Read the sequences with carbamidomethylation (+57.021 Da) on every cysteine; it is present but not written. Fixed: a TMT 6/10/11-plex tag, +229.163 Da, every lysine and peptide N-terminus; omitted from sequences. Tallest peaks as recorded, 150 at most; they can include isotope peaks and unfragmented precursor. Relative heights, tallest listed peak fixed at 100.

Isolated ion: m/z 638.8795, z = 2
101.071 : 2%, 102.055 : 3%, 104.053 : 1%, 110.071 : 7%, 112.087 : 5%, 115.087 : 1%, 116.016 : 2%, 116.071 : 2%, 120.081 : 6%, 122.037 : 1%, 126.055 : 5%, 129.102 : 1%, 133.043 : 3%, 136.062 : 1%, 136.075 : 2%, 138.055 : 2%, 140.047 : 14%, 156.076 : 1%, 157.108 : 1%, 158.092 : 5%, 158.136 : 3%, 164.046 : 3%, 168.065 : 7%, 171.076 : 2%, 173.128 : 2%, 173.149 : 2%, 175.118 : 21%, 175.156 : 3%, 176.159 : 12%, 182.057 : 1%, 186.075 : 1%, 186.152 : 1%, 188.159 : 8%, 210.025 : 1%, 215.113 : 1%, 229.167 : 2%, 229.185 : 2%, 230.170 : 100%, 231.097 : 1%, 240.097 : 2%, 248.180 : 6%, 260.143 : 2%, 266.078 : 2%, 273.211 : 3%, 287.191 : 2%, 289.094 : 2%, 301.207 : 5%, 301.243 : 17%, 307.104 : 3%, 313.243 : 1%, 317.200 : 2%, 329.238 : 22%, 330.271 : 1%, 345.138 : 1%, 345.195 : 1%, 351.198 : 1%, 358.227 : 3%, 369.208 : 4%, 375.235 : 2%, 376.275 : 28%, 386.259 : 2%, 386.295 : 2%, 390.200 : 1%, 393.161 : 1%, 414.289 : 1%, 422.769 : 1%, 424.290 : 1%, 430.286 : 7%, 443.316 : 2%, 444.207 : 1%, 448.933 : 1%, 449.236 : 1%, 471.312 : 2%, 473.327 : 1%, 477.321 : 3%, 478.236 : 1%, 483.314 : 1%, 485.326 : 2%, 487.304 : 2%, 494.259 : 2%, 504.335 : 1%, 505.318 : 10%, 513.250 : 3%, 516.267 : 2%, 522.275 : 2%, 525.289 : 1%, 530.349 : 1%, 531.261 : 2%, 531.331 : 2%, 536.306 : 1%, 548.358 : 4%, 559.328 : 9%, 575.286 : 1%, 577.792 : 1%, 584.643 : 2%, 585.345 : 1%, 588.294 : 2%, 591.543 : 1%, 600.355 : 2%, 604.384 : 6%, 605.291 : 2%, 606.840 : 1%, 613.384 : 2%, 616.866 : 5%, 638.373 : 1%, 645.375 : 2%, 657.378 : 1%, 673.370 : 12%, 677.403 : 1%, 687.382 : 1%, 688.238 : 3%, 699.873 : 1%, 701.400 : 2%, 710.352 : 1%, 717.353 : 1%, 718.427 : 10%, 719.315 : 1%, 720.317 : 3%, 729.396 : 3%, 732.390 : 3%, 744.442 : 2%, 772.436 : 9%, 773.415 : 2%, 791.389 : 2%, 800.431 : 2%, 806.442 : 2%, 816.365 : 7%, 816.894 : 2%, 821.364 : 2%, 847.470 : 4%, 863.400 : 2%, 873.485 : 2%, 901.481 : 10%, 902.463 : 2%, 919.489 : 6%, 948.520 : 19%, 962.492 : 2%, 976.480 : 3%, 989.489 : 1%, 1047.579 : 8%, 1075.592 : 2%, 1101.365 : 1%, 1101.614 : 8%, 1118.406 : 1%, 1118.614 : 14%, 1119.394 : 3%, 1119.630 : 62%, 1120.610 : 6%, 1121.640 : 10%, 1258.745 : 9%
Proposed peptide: VTENVEK [0.99]
Chemical formula: C50[13C]8H99N11[15N]2O18
Error: +0.3 ppm
Share of listed intensity explained: 40%
Backbone bonds with an ion: 6 of 6
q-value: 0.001
Protein match: Activating signal cointegrator 1 complex subunit 3 (NEMVEDRAFT_v1g88887, A7RPC5)
Precursor neutral mass: 1275.744 Da
Residues whose order the peaks leave open: none
Fragment ions: 102.055 is E immonium, 230.170 is whole tag, 301.243 is a1, 329.238 is b1, 345.138 is int(TEN), 376.275 is y1, 430.286 is b2, 444.207 is int(TENV), 487.304 is y2-H2O, 505.318 is y2, 531.331 is a3, 559.328 is b3, 604.384 is y3, 645.375 is a4, 673.370 is b4, 701.400 is y4-NH3, 718.427 is y4, 744.442 is a5, 772.436 is b5, 847.470 is y5, 873.485 is a6, 901.481 is b6, 948.520 is y6

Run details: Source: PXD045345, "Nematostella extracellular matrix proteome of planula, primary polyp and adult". Sample source (organism): Nematostella vectensis. Conditions of this sample: material: decellularized mesoglea (extracellular matrix). The peptides come from proteins digested with trypsin. The data come from Q Exactive.